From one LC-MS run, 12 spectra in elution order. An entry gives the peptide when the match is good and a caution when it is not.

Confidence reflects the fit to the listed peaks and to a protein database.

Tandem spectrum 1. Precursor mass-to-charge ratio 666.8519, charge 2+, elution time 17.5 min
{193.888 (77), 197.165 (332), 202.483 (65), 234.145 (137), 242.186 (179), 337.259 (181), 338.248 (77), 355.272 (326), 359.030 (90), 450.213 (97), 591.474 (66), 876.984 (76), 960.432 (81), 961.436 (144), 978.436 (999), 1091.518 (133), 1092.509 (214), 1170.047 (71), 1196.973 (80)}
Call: KLIPNTSESESK
Probability: 90%
Formula: C56H97N15O22
Intensity explained: 62%
Cleavages seen: 3 of 11
Assigned peaks: y2 at 234.145, b2 at 242.186, b3-H2O at 337.259, b3-NH3 at 338.248, b3 at 355.272, y9-H2O at 960.432, y9 at 978.436, y10 at 1091.518

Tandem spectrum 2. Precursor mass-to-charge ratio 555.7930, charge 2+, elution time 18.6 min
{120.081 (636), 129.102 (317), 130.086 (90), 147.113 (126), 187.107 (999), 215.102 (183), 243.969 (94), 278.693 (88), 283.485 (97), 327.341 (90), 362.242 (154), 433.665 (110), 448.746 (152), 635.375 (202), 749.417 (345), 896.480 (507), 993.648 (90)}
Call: DVFNSSVSKK
Probability: 98%
Formula: C48H79N13O17
Intensity explained: 87%
Cleavages seen: 5 of 9
Assigned peaks: imm. F at 120.081, y1-H2O at 129.102, y1-NH3 at 130.086, y1 at 147.113, a2 at 187.107, b2 at 215.102, y3 at 362.242, y8^2 at 448.746, y6 at 635.375, y7 at 749.417, y8 at 896.480

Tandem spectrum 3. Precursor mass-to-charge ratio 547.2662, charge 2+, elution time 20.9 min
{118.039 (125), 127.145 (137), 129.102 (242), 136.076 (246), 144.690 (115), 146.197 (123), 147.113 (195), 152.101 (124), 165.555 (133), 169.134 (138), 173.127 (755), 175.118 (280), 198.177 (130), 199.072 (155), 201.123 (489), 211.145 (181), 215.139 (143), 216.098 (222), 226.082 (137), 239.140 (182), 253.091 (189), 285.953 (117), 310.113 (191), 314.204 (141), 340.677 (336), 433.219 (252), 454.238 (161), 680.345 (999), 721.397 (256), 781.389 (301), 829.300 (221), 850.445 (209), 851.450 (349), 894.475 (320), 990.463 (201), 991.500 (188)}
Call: no reliable match

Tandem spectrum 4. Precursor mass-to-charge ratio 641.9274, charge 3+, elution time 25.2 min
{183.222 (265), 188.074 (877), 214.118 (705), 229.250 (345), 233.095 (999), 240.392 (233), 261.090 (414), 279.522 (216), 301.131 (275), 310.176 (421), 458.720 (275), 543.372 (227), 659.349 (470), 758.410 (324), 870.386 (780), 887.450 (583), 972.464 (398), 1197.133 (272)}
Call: MEGGTYDYHPSNMMYK
Probability: 60%
Assigned peaks: a2 at 233.095, b2 at 261.090, y2 at 310.176, y7 at 870.386

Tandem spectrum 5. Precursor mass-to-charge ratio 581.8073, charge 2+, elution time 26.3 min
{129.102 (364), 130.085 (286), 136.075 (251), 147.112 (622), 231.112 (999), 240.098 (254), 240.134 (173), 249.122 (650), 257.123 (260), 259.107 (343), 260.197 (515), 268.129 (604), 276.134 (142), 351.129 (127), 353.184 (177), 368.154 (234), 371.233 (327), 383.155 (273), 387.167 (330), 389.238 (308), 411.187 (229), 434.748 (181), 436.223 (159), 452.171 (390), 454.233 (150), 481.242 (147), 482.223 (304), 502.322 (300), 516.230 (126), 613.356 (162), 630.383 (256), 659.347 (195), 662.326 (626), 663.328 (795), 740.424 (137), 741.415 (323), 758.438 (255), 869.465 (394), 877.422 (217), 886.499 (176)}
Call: EFQQQIELK
Probability: 99%
Formula: C52H83N13O17
Intensity explained: 50%
Cleavages seen: 7 of 8
Assigned peaks: y1-H2O at 129.102, y1-NH3 at 130.085, y1 at 147.112, a2 at 249.122, internal QQ at 257.123, b2-H2O at 259.107, y2 at 260.197, internal FQ at 276.134, y3-H2O at 371.233, b3-H2O at 387.167, y3 at 389.238, y7-H2O^2 at 434.748, y4 at 502.322, y5-NH3 at 613.356, y5 at 630.383, y6-H2O at 740.424, y6-NH3 at 741.415, y6 at 758.438, y7-NH3 at 869.465, y7 at 886.499

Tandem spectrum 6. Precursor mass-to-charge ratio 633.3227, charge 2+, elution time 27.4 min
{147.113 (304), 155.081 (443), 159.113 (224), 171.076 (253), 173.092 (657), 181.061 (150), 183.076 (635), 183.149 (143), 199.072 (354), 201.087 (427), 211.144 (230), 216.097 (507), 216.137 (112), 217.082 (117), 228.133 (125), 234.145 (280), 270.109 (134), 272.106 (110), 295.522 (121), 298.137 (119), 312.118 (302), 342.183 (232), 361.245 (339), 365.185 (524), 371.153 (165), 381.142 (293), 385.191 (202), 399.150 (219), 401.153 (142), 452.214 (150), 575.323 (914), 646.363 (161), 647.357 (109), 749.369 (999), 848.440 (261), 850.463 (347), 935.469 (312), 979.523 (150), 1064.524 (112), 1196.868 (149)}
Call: no confident match

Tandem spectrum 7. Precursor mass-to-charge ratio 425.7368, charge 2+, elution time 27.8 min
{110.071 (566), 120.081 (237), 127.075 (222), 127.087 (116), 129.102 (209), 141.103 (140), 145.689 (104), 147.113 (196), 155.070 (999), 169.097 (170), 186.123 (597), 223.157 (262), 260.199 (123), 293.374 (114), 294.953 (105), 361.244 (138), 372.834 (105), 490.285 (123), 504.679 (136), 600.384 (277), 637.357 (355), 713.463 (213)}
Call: NVFETLK
Probability: 95%
Formula: C39H63N9O12
Intensity explained: 36%
Cleavages seen: 5 of 6
Assigned peaks: imm. F at 120.081, y1-H2O at 129.102, y1 at 147.113, a2 at 186.123, y2 at 260.199, y3 at 361.244, y4 at 490.285, y5 at 637.357

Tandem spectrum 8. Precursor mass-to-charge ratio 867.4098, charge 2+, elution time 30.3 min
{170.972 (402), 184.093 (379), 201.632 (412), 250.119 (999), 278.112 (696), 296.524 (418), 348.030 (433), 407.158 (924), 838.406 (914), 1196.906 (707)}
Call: NYELNYVTNNNTFK
Probability: 60%
Assigned peaks: a2 at 250.119, b2 at 278.112, b3 at 407.158, y7 at 838.406

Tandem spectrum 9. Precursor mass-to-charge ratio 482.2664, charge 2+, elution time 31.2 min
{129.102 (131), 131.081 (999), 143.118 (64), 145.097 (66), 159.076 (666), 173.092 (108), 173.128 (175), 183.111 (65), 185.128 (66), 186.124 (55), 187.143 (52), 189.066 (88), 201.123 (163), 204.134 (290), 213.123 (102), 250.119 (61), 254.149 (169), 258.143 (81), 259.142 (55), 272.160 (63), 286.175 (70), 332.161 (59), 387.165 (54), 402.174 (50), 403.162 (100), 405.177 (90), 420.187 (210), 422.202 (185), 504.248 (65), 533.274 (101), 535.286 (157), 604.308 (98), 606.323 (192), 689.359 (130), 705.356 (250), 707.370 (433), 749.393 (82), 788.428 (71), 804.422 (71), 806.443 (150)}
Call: unidentified

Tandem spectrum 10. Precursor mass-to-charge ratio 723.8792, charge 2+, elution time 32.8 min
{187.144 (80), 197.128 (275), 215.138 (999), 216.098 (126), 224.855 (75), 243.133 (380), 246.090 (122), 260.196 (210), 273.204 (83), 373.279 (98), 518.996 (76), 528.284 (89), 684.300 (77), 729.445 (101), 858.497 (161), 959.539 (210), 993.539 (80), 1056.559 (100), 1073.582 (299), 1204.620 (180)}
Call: EIMNTEENIILK
Probability: 99%
Formula: C62H107N15O22S
Intensity explained: 80%
Cleavages seen: 7 of 11
Assigned peaks: a2 at 215.138, internal NT at 216.098, b2 at 243.133, internal MN at 246.090, y2 at 260.196, y3 at 373.279, y9-H2O^2 at 528.284, y6 at 729.445, y7 at 858.497, y8 at 959.539, y9-NH3 at 1056.559, y9 at 1073.582, y10 at 1204.620

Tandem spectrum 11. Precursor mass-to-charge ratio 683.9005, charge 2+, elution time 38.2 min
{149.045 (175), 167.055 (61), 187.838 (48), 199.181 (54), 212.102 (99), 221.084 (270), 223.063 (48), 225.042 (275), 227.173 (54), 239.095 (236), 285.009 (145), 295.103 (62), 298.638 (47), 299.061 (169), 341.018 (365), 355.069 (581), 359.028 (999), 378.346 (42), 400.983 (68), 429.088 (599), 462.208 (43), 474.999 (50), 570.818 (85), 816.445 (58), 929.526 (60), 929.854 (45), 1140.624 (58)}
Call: LLPNIEELAVQK
Probability: 90%
Formula: C62H107N15O19
Intensity explained: 8%
Cleavages seen: 3 of 11
Assigned peaks: a2 at 199.181, b2 at 227.173, y10^2 at 570.818, y7 at 816.445, y8 at 929.526, y10 at 1140.624

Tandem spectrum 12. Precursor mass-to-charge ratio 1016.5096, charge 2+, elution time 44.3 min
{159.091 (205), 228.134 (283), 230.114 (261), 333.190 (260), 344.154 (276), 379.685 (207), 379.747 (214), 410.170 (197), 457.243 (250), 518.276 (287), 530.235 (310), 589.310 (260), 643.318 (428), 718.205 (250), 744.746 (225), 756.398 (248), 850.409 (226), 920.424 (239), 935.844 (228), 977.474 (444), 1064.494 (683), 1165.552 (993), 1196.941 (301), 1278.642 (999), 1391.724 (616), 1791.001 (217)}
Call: unknown

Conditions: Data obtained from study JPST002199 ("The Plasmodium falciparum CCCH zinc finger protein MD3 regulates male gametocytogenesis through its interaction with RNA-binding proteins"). Sample details: organism: Plasmodium falciparum. Digestion: trypsin. Fragmentation mode: HCD.